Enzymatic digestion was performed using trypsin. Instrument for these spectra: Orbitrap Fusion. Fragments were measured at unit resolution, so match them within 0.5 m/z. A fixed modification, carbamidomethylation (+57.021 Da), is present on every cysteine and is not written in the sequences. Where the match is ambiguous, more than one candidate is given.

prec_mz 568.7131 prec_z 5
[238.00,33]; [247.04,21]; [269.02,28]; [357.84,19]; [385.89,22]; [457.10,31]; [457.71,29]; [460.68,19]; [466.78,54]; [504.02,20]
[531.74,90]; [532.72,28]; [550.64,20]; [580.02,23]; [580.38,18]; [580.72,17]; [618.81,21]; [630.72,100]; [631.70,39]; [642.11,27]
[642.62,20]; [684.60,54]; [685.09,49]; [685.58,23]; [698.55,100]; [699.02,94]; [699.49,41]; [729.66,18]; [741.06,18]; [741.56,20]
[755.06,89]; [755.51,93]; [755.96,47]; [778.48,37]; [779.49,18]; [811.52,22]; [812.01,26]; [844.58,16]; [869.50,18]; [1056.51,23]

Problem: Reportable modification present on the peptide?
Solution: No.

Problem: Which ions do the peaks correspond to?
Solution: b12++ 698.55 | y6+ 630.72 | y5+ 531.74 | b13++ 755.06 | y6+ iso1 631.70 | b7+ 778.48 | y5+ iso1 532.72 | b11++ 642.11 | b19++ 1056.51 | b15+++ 580.02 | b14++ 811.52 | b5+ 550.64 | b13+++ 504.02 | y4+ 460.68 | b7+ iso1 779.49 | y7+ 729.66 | y8+ 844.58

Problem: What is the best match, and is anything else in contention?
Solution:
  HVEIALDHRPNIIIDDGSDVVATLVK, probability 99%

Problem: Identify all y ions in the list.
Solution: y4, y5, y6, y7 and y8.

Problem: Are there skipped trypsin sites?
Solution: None.